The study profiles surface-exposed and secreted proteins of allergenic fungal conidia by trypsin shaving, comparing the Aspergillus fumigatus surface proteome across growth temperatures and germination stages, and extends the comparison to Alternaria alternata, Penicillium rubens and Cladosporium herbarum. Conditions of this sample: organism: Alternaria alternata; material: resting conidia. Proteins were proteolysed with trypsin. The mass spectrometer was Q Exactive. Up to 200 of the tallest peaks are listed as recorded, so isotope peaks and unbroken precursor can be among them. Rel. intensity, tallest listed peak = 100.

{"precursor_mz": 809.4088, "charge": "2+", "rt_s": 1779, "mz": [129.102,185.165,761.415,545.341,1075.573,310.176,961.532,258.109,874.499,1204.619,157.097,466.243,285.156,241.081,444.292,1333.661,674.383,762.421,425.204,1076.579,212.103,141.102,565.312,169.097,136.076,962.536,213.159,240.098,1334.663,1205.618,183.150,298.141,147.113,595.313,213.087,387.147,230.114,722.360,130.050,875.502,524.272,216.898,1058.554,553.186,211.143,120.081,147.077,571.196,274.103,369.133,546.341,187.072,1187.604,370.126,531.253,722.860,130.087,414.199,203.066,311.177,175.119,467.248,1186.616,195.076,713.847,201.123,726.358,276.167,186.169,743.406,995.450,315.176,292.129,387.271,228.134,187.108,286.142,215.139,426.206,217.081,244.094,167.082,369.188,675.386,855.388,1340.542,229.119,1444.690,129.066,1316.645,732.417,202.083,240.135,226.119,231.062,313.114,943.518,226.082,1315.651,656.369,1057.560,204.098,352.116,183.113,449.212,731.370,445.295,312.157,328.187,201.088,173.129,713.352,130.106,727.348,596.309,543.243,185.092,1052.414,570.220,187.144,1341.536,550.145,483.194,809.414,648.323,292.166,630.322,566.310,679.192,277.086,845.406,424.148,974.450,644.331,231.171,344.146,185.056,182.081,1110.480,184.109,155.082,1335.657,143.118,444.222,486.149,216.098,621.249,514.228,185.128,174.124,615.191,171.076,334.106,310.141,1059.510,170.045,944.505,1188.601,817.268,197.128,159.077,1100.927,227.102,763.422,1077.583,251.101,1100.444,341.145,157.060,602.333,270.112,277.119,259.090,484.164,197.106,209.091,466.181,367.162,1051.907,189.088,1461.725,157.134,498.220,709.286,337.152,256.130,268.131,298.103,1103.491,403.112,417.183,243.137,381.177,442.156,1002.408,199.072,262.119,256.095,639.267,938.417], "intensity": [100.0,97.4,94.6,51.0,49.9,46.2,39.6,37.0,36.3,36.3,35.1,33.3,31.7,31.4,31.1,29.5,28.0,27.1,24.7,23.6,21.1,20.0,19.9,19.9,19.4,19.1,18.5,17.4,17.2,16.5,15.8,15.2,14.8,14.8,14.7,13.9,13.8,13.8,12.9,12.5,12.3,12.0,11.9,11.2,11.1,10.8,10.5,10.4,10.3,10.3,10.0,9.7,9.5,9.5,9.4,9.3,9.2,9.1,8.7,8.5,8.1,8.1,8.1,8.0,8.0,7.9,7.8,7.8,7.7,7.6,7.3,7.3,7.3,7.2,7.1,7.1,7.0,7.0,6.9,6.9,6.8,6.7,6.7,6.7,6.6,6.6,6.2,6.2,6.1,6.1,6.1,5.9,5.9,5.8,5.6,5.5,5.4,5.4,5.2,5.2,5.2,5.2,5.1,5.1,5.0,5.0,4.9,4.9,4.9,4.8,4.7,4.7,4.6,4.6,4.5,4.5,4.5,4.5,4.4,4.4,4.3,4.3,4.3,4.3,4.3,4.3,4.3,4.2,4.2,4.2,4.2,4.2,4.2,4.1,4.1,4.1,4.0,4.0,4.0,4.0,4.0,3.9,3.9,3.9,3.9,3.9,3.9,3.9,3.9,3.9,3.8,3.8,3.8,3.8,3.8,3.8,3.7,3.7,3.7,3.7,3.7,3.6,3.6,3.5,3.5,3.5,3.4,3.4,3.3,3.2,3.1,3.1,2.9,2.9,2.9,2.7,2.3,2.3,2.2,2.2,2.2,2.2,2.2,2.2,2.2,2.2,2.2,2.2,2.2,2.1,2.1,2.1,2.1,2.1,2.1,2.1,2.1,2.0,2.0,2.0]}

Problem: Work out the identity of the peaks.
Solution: y2 +VL (231.171) | y3 +R (387.271) | y4 +G (444.292) | y5 +T (545.341) | y6 +E (674.383) | y7 +S (761.415) | y8 +L (874.499) | y9 +S (961.532) | y10 +N (1075.573) | y11 +E (1204.619) | y12 +E (1333.661) | y13 +Q (1461.725) | y13 2+ (731.370) | b2 +GV (157.097) | b3 +Q (285.156) | b4 +E (414.199) | b5 +E (543.243) | y2-H2O (213.159) | y6-H2O (656.369) | y7-H2O (743.406) | y9-H2O (943.518) | y9-NH3 (944.505) | y10-H2O (1057.560) | y10-NH3 (1058.554) | y11-H2O (1186.616) | y12-H2O (1315.651) | y13-NH3 (1444.690) | y13-H2O 2+ (722.360) | b3-NH3 (268.131) | a2 (129.102) | int TG (159.077) | int SL-CO (173.129) | int SL-H2O (183.113) | int SE-CO (189.088) | int SE-H2O (199.072) | int SL (201.123) | int NS (202.083) | int EN-CO (216.098) | int SE (217.081) | int EN-H2O (226.082) | int VQ (228.134) | int QE-CO (230.114) | int QE-H2O (240.098) | int EN (244.094) | int QE (258.109) | int TGR (315.176) | int ETGR (444.222) | a2 M+1 (130.106) | y4 M+1 (445.295) | y5 M+1 (546.341) | y6 M+1 (675.386) | y13-H2O 2+ M+1 (722.860) | y7 M+1 (762.421) | y7 M+2 (763.422) | y8 M+1 (875.502) | y9 M+1 (962.536) | y10 M+1 (1076.579) | y10 M+2 (1077.583) | y11 M+1 (1205.618) | y12-H2O M+1 (1316.645) | y12 M+1 (1334.663) | y12 M+2 (1335.657)

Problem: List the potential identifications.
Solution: GVQEENSLSETGRVL
How sure: near certain, 99%

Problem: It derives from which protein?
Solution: ATP synthase subunit alpha (AA0117_g3274, A0A177D9W8, Alternaria alternata), residues 58 to 72.

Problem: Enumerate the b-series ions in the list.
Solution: b2, b3, b4 and b5.

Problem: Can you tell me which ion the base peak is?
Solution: The ion a2 accounts for m/z 129.102: the first 2 residues (GV), charge 1+, minus CO.